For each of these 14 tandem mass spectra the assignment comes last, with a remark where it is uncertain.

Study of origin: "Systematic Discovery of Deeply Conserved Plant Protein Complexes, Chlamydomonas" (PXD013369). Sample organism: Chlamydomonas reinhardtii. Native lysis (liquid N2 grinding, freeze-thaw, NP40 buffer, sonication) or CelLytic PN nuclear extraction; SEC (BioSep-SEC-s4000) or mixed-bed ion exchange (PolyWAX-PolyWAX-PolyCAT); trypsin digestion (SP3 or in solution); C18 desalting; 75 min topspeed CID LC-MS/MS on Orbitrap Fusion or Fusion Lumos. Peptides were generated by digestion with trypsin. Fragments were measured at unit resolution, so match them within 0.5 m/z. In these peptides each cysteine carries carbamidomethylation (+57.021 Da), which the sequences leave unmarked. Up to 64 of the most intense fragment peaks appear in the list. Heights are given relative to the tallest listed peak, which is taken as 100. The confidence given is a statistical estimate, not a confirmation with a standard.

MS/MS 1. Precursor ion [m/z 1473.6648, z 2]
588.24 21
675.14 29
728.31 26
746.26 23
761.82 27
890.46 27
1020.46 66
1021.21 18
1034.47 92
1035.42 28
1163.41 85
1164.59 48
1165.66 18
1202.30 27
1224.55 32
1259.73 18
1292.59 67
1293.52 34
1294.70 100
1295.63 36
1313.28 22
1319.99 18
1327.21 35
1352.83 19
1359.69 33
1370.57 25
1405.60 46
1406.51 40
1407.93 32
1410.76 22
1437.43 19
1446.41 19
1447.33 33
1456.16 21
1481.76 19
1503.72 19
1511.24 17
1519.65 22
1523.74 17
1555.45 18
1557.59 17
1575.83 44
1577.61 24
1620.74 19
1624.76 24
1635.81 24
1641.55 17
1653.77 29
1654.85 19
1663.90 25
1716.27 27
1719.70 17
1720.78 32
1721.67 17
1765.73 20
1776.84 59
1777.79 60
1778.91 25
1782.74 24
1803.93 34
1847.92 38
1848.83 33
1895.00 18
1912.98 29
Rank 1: VEEGQGQGQGQAGGSGLLEEGSGSASGAGGGGGR with an M+1 precursor (0.90)
Bonds covered: 14 of 33
From protein: Small ribosomal subunit protein mS29 (CHLRE_03g176700v5, A0A2K3DXG4)
Taxon: Chlamydomonas reinhardtii
Residues whose order the peaks leave open: V1-E3, G4-Q5, G6-Q7, G8-Q11, G14-S15, G16-L17, G21-S22, G23-S24, A25-S26, G27-R34
Fragment annotation: 588.24 [y8] | 728.31 [b7] | 746.26 [y10] | 890.46 [y12] | 1034.47 [y14] | 1035.42 [y14 M+1] | 1163.41 [y15] | 1164.59 [y15 M+1] | 1202.30 [y29++] | 1292.59 [y16] | 1293.52 [y16 M+1] | 1294.70 [y31++] | 1370.57 [b15] | 1405.60 [y17] | 1406.51 [y17 M+1] | 1523.74 [b17-NH3] | 1575.83 [y19] | 1635.81 [b18-H2O] | 1653.77 [b18] | 1654.85 [b18 M+1] | 1719.70 [y21] | 1765.73 [b19-NH3] | 1776.84 [y22] | 1777.79 [y22 M+1] | 1782.74 [b19] | 1847.92 [y23] | 1848.83 [y23 M+1]

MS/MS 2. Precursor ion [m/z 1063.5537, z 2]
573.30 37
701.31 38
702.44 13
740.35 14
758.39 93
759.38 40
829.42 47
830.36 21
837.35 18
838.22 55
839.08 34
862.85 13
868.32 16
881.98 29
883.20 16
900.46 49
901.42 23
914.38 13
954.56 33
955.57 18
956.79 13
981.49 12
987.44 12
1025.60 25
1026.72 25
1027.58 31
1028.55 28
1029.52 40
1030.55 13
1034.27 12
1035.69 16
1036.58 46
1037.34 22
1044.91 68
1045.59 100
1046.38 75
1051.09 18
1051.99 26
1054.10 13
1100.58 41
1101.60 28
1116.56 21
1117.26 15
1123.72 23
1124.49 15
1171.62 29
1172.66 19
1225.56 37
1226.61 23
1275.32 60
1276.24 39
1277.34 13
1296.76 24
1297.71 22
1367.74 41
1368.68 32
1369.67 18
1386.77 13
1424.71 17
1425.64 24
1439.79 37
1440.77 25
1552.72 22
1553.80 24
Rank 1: SLLAAAAAADVAAEAAGGAGGGGGLR with an M+1 precursor (0.90)
Bonds covered: 8 of 25
From protein: Uncharacterized protein (CHLRE_07g324000v5, A0A2K3DJ82)
Taxon: Chlamydomonas reinhardtii
Residues whose order the peaks leave open: S1-V11, G18-A19, G20-R26
Fragment annotation: 573.30 [y7] | 701.31 [y9] | 702.44 [y9 M+1] | 740.35 [b9 or y10-H2O] | 758.39 [y10] | 759.38 [y10 M+1] | 829.42 [y11] | 830.36 [y11 M+1] | 837.35 [b10-H2O] | 900.46 [y12] | 901.42 [y12 M+1] | 954.56 [b11] | 955.57 [b11 M+1] | 1025.60 [b12] | 1029.52 [y13] | 1030.55 [y13 M+1] | 1054.10 [p-H2O++] | 1100.58 [y14] | 1101.60 [y14 M+1] | 1171.62 [y15] | 1172.66 [y15 M+1] | 1225.56 [b14] | 1226.61 [b14 M+1] | 1296.76 [b15] | 1297.71 [b15 M+1] | 1367.74 [b16] | 1368.68 [b16 M+1] | 1424.71 [b17] | 1552.72 [b19] | 1553.80 [b19 M+1]

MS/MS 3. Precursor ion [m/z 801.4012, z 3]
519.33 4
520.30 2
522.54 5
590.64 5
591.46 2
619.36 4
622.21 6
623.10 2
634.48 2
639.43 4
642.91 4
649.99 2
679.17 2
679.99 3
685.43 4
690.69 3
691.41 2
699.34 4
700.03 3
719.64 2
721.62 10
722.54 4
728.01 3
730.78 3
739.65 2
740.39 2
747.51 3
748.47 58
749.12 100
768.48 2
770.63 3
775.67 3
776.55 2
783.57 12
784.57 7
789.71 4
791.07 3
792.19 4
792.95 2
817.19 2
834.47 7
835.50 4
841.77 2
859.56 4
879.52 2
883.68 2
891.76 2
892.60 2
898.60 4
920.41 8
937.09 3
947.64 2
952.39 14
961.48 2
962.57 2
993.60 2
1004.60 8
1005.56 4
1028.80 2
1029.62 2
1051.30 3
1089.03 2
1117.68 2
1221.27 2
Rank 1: ASANNEKGQQQQLGLSQGNFGPK with an M+1 precursor (0.99)
Bonds covered: 7 of 22
Residues whose order the peaks leave open: A1-S2, A3-Q12, G18-K23
Fragment annotation: 619.36 [y6] | 747.51 [y7] | 748.47 [y21+++] | 834.47 [y8] | 835.50 [y8 M+1] | 947.64 [y9] | 1004.60 [y10] | 1005.56 [y10 M+1] | 1117.68 [y11]

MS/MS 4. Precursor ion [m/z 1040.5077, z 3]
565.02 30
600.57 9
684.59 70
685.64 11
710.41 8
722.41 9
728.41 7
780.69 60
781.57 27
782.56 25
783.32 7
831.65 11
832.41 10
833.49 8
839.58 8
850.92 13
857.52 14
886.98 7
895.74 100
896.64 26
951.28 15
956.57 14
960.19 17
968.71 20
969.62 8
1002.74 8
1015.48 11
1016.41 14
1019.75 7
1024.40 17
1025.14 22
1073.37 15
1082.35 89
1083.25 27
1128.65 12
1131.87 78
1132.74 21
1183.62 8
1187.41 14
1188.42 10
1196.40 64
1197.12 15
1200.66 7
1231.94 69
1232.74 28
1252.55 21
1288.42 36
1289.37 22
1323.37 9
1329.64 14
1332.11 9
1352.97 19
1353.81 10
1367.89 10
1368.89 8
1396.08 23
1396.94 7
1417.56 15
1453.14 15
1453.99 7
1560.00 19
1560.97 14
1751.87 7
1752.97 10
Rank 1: LTAEELAEVDEEPEPVPAAPAHTGAHQPGR with an M+1 precursor (0.95)
Bonds covered: 17 of 29
From protein: Uncharacterized protein (CHLRE_02g077401v5, A0A2K3E099)
Taxon: Chlamydomonas reinhardtii
Residues whose order the peaks leave open: P13-V16, P17-A19, P20-T23, G24-H26, P28-R30
Fragment annotation: 565.02 [y11++ or y17+++] | 684.59 [y14++] | 710.41 [b7-H2O] | 722.41 [y7] | 728.41 [b7] | 839.58 [b8-H2O] | 857.52 [b8] | 895.74 [y18++] | 956.57 [b9] | 960.19 [y19++] | 1002.74 [y29+++] | 1024.40 [y20++] | 1082.35 [y21++] | 1128.65 [y11] | 1131.87 [y22++] | 1183.62 [b11-NH3] | 1196.40 [y23++] | 1200.66 [b11] | 1231.94 [y24++] | 1252.55 [y13-H2O] | 1288.42 [y25++] | 1329.64 [b12] | 1332.11 [b26++] | 1352.97 [y26++] | 1367.89 [y14] | 1368.89 [y14 M+1] | 1396.08 [b27++] | 1417.56 [y27++] | 1453.14 [y28++] | 1751.87 [b16] | 1752.97 [b16 M+1]

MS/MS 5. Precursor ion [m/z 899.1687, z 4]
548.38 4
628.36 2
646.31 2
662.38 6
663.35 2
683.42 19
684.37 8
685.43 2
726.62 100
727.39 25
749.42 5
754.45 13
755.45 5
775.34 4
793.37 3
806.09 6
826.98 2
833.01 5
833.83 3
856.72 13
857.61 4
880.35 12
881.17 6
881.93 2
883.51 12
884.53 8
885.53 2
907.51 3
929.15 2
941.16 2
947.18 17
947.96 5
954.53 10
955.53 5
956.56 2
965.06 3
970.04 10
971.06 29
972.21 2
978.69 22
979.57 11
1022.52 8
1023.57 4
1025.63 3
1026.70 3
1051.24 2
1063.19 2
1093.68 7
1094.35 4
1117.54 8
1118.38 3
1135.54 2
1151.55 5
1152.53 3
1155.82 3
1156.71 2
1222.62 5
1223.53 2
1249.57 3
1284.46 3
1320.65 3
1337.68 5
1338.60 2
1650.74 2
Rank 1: EGDEEKPEGEEVKAAEEVPAGEEGAAAEAPAAEAPK with an M+2 precursor (0.90)
Bonds covered: 6 of 35
From protein: Hyaluronan/mRNA-binding protein domain-containing protein (CHLRE_09g393358v5, A8J087)
Taxon: Chlamydomonas reinhardtii
Residues whose order the peaks leave open: E1-V18, P19-A25, P30-K36
Fragment annotation: 683.42 [y7] | 684.37 [y7 M+1] | 754.45 [y8] | 755.45 [y8 M+1] | 856.72 [b25+++] | 880.35 [b26+++] | 883.51 [y9] | 884.53 [y9 M+1] | 947.18 [b28+++] | 954.53 [y10] | 955.53 [y10 M+1] | 978.69 [b18++] | 1025.63 [y11]

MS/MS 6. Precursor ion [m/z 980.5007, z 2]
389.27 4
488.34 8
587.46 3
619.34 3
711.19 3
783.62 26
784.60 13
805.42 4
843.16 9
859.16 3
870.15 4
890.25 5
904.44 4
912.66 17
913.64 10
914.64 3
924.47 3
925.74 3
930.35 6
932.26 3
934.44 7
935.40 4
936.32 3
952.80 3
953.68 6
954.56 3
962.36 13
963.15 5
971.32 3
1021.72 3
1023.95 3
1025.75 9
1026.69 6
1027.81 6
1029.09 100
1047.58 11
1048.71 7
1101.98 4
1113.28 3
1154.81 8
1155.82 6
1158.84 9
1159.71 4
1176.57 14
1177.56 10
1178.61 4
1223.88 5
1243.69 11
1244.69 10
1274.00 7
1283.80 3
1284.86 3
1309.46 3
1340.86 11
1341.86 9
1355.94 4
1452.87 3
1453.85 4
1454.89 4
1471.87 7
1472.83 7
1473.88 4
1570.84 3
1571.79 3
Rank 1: ADVMAMGEELEPVVVLTR with an M+1 precursor (0.99)
Bonds covered: 8 of 17
From protein: Uncharacterized protein (CHLRE_09g396438v5, A0A2K3DEL6)
Taxon: Chlamydomonas reinhardtii
Residues whose order the peaks leave open: A1-M6, P12-V13, L16-R18
Fragment annotation: 587.46 [y5] | 619.34 [b6] | 783.62 [y7] | 784.60 [y7 M+1] | 805.42 [b8] | 912.66 [y8] | 913.64 [y8 M+1] | 934.44 [b9] | 935.40 [b9 M+1] | 1025.75 [y9] | 1026.69 [y9 M+1] | 1047.58 [b10] | 1048.71 [b10 M+1] | 1154.81 [y10] | 1155.82 [y10 M+1] | 1176.57 [b11] | 1177.56 [b11 M+1] | 1283.80 [y11] | 1284.86 [y11 M+1] | 1340.86 [y12] | 1341.86 [y12 M+1] | 1570.84 [b15] | 1571.79 [b15 M+1]

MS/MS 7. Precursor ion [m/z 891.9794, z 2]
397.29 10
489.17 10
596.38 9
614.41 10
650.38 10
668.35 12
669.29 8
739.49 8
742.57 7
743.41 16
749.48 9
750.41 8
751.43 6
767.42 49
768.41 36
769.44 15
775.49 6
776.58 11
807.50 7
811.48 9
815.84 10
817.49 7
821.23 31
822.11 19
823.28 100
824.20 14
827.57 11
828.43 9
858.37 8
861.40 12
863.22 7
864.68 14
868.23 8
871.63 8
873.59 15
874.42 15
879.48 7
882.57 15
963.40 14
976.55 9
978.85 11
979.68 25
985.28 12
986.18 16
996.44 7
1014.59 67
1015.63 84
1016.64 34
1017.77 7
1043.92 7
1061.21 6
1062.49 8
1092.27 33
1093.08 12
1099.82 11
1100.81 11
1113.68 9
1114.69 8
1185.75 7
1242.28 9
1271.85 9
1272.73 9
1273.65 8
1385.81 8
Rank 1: CHVISAVPPPKEVYGK with an M+2 precursor (0.80)
Fragment annotation: 397.29 [b3] | 650.38 [b6-H2O] | 668.35 [b6] | 739.49 [a7] | 742.57 [y14++] | 749.48 [b7-H2O] | 767.42 [b7] | 996.44 [y9-H2O] | 1014.59 [y9] | 1113.68 [y10] | 1271.85 [y12]

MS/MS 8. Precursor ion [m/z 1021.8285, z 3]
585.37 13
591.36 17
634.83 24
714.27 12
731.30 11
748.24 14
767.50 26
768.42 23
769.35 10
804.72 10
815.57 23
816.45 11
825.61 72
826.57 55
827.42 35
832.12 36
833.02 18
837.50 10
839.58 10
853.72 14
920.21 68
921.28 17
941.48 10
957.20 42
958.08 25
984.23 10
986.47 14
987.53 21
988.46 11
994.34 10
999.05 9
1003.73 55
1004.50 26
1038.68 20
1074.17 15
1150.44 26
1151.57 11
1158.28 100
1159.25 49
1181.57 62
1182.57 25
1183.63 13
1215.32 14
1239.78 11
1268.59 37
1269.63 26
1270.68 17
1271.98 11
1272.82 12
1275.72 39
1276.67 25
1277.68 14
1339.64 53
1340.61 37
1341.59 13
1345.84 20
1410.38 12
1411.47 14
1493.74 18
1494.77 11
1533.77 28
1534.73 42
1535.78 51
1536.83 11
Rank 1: DKEFNNPAAYPYLTVASPSCHDVTPLR with an M+1 precursor (0.99)
Bonds covered: 13 of 26
From protein: 4-alpha-glucanotransferase (CHLRE_02g095126v5, A0A2K3E1T5)
Taxon: Chlamydomonas reinhardtii
Residues whose order the peaks leave open: D1-K2, P7-A8, P11-V15, P18-C20, H21-D22, V23-R27
Fragment annotation: 585.37 [y5] | 591.36 [y10++] | 634.83 [y11++] | 731.30 [b6-NH3] | 748.24 [b6] | 837.50 [y7] | 941.48 [b17++] | 957.20 [y17++] | 987.53 [b9] | 988.46 [b9 M+1] | 1038.68 [y18++] | 1074.17 [y19++] | 1150.44 [b10] | 1151.57 [b10 M+1] | 1158.28 [y21++] | 1181.57 [y10] | 1182.57 [y10 M+1] | 1215.32 [y22++] | 1239.78 [b22++] | 1268.59 [y11] | 1269.63 [y11 M+1] | 1271.98 [y23++] | 1339.64 [y12] | 1340.61 [y12 M+1] | 1345.84 [y24++] | 1410.38 [y25++]

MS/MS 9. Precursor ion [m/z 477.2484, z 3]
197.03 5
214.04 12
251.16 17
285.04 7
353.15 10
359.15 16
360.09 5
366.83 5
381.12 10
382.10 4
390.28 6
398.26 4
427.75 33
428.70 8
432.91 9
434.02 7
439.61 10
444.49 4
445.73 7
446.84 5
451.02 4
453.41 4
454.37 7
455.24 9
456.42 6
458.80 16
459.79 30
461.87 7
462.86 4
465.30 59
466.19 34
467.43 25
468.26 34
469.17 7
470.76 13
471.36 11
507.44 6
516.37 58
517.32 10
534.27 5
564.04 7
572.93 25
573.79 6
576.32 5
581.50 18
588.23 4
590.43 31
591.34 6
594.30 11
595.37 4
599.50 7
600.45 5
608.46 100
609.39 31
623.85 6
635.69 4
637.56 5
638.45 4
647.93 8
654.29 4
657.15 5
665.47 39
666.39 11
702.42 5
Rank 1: VNALVNMNTSHTK with an M+1 precursor (0.99)
Bonds covered: 4 of 12
From protein: Clathrin light chain (CHLRE_03g155650v5, A8J7K1)
Taxon: Chlamydomonas reinhardtii
Residues whose order the peaks leave open: V5-K13
Fragment annotation: 214.04 [b2] | 285.04 [b3] | 381.12 [b4-NH3] | 398.26 [b4] | 455.24 [y4-NH3] | 516.37 [y9++] | 572.93 [y10++] | 608.46 [y11++] | 665.47 [y12++]

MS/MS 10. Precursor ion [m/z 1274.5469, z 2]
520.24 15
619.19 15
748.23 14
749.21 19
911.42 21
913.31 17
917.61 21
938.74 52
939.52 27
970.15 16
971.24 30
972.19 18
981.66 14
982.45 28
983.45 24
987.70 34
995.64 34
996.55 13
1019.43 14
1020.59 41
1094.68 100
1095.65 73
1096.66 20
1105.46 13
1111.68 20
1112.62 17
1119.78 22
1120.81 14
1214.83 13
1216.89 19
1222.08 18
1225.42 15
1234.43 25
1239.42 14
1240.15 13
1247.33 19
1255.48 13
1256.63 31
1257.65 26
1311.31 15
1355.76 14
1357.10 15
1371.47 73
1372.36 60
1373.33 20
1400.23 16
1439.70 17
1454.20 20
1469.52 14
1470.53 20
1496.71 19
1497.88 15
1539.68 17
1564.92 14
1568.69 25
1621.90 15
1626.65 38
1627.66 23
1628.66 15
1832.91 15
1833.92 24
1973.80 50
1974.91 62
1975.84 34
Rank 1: LMEEAPSYSTYYEAYEVNCAR with an M+2 precursor (0.60) / LMEEAPSYSTYYEAYEVN[Deamidated]CAR with an M+1 precursor (0.10)
A deamidated peptide is hard to tell from a heavier isotope of the unmodified one.
Fragment annotation for the leading candidate: 520.24 [y4] | 619.19 [y5] | 748.23 [y6] | 911.42 [y7] | 938.74 [y15++] | 982.45 [y8] | 1111.68 [y9] | 1112.62 [y9 M+1]

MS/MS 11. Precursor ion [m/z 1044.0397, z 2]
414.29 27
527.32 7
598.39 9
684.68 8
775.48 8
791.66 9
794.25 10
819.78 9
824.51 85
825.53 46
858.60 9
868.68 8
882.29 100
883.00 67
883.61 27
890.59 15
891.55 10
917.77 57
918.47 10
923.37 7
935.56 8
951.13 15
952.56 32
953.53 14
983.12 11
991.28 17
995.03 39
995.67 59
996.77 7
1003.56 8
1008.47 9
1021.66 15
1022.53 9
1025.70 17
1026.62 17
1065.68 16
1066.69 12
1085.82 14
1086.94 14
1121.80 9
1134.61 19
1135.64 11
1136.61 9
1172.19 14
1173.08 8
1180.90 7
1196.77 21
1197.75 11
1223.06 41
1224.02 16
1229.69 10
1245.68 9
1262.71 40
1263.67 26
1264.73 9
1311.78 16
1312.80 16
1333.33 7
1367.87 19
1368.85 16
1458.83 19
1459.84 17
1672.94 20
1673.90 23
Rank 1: LQEEKFDMLQPEAIPAAR with an M+1 precursor (0.99)
Bonds covered: 12 of 17
From protein: Uncharacterized protein (CHLRE_01g001100v5, A0A2K3E4N7)
Taxon: Chlamydomonas reinhardtii
Residues whose order the peaks leave open: L1-Q2, P11-E12, P15-R18
Fragment annotation: 414.29 [y4] | 527.32 [y5] | 598.39 [y6] | 775.48 [b6] | 794.25 [y14++] | 824.51 [y8] | 825.53 [y8 M+1] | 858.60 [y15++] | 890.59 [b7] | 891.55 [b7 M+1] | 923.37 [y16++] | 935.56 [y9-NH3] | 952.56 [y9] | 953.53 [y9 M+1] | 1003.56 [b8-H2O] | 1021.66 [b8] | 1022.53 [b8 M+1] | 1065.68 [y10] | 1066.69 [y10 M+1] | 1134.61 [b9] | 1135.64 [b9 M+1] | 1196.77 [y11] | 1197.75 [y11 M+1] | 1245.68 [b10-NH3] | 1262.71 [b10] | 1263.67 [b10 M+1] | 1311.78 [y12] | 1312.80 [y12 M+1] | 1458.83 [y13] | 1459.84 [y13 M+1] | 1672.94 [b14] | 1673.90 [b14 M+1]

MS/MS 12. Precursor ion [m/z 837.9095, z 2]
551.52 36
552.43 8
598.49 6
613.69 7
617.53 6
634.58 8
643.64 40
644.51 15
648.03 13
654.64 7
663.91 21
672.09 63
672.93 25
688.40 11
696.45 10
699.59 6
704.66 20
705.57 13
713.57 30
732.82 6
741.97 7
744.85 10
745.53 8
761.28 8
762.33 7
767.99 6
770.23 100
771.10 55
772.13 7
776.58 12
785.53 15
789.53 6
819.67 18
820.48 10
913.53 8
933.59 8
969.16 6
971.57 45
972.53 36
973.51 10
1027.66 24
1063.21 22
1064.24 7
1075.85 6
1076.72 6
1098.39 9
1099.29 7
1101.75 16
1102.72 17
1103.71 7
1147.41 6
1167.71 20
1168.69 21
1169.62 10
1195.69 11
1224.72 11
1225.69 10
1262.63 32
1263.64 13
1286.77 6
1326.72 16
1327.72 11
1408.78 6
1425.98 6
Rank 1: VSLIN[Deamidated]NDRPNAMVGSS (0.90) / VSLINN[Deamidated]DRPNAMVGSS (0.05)
Positional isomers that this scan does not fully resolve.
Mass error: +0.1 ppm
Bonds covered: 10 of 15
From protein: amidophosphoribosyltransferase (CHLRE_05g234638v5, A0A2K3DSL4)
Taxon: Chlamydomonas reinhardtii
Residues whose order the peaks leave open: V1-S2, N6-R8, P9-N10, G14-S15
Fragment annotation for the leading candidate: 551.52 [y6] | 552.43 [y6 M+1] | 663.91 [b12++] | 688.40 [y13++] | 713.57 [b13++] | 744.85 [y14++] | 785.53 [b15++] | 913.53 [b8] | 1147.41 [y11] | 1167.71 [a11] | 1195.69 [b11] | 1262.63 [y12] | 1263.64 [y12 M+1] | 1326.72 [b12] | 1327.72 [b12 M+1] | 1408.78 [b13-NH3] | 1425.98 [b13]

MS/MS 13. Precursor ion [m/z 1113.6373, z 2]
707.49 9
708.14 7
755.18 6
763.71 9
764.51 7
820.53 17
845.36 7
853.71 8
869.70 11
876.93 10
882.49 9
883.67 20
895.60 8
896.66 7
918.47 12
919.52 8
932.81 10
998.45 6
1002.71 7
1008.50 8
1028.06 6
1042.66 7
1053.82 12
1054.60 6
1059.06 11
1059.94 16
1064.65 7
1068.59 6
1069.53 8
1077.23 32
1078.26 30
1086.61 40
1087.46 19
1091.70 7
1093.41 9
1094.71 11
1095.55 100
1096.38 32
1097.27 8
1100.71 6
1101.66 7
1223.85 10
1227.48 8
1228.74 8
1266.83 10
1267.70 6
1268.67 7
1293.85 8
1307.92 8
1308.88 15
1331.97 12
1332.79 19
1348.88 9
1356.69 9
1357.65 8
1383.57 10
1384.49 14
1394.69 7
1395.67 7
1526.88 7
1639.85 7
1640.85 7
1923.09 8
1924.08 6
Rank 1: TAFAEQNRPLVEGLILVAGVK with an M+1 precursor (0.99)
Bonds covered: 8 of 20
Residues whose order the peaks leave open: T1-E5, Q6-R8, P9-V11, L16-A18, G19-K21
Fragment annotation: 707.49 [b13++] | 820.53 [b15++] | 853.71 [y16++] | 869.70 [y9] | 918.47 [b8] | 919.52 [b8 M+1] | 998.45 [b9-NH3] | 1053.82 [y20-H2O++] | 1100.71 [a10] | 1227.48 [b11] | 1307.92 [y13] | 1356.69 [b12] | 1357.65 [b12 M+1] | 1526.88 [b14] | 1639.85 [b15] | 1640.85 [b15 M+1] | 1923.09 [b18] | 1924.08 [b18 M+1]

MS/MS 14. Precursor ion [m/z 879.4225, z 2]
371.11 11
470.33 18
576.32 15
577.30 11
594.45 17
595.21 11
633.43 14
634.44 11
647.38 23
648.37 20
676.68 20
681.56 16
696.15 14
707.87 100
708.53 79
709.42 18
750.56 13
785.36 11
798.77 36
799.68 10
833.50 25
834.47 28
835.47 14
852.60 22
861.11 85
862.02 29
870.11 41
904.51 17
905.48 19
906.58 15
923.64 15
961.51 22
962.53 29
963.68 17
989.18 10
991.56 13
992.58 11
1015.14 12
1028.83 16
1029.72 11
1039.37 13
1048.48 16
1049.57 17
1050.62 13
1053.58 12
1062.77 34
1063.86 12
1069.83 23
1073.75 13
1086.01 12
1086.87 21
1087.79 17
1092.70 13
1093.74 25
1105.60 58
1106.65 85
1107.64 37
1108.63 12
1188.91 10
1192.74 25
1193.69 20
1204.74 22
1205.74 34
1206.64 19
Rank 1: YSVAMVGSGAWACAAVR with an M+2 precursor (0.99)
Bonds covered: 8 of 16
From protein: Glycerol-3-phosphate dehydrogenase [NAD(+)] (CHLRE_10g421700v5, A0A2K3D977)
Taxon: Chlamydomonas reinhardtii
Residues whose order the peaks leave open: Y1-M5, C13-R17
Fragment annotation: 576.32 [y5] | 633.43 [b6-H2O] | 647.38 [y6] | 708.53 [b7] | 709.42 [b7 M+1] | 833.50 [y7] | 834.47 [b9-H2O] | 835.47 [b9-H2O M+1] | 852.60 [b9] | 904.51 [y8] | 905.48 [b10-H2O] | 923.64 [b10] | 961.51 [y9] | 1048.48 [y10] | 1105.60 [y11] | 1204.74 [y12]